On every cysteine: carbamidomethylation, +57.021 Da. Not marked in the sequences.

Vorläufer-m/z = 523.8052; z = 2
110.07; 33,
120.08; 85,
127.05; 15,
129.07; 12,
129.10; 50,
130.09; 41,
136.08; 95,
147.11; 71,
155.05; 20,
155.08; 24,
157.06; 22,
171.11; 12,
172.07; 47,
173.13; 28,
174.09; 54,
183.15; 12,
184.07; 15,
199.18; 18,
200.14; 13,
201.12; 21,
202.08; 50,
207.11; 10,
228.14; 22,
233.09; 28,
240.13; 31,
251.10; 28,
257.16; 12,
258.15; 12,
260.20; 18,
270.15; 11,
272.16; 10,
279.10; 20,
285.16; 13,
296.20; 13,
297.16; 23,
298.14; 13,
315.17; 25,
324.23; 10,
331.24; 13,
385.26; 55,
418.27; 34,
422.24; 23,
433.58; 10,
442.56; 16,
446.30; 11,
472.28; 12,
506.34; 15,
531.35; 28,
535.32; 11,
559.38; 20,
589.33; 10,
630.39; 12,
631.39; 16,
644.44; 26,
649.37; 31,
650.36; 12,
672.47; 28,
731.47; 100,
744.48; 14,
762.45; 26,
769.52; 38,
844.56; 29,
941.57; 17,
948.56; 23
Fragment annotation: 120.08 (immonium F); 129.10 (y1-H2O); 130.09 (y1-NH3); 147.11 (y1); 155.05 (b2-NH3); 172.07 (b2); 257.16 (a3); 258.15 (y2-NH3); 285.16 (b3); 422.24 (y3); 535.32 (y4); 649.37 (y5); 762.45 (y6)
Proposed sequence: GNLLNIFQK
Probability correct: 99%
Other contenders: none in contention
Modified residues: none; Mass error: +3.6 ppm; Backbone bonds with an ion: 6 of 8; Observed mass: 1045.596 Da; Residues the ladder does not order: G1-N2, F7-Q8
Likely also present: NSLSLLSALK/2 at m/z 523.32, with 202.08 (b2); 260.20 (y2); 315.17 (b3); 331.24 (y3); 418.27 (y4); 531.35 (y5); 644.44 (y6); 731.47 (y7); 844.56 (y8)

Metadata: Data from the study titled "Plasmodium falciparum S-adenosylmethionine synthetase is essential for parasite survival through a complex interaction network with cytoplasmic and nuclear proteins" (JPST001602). Experimental condition: organism: Plasmodium falciparum; strain: NF54; extract: streptavidin pull-down of biotinylated proteins; method: nanoLC-MS/MS Orbitrap Exploris 480 DDA positive mode. Proteins were cut into peptides with trypsin. Fragmentation used: HCD.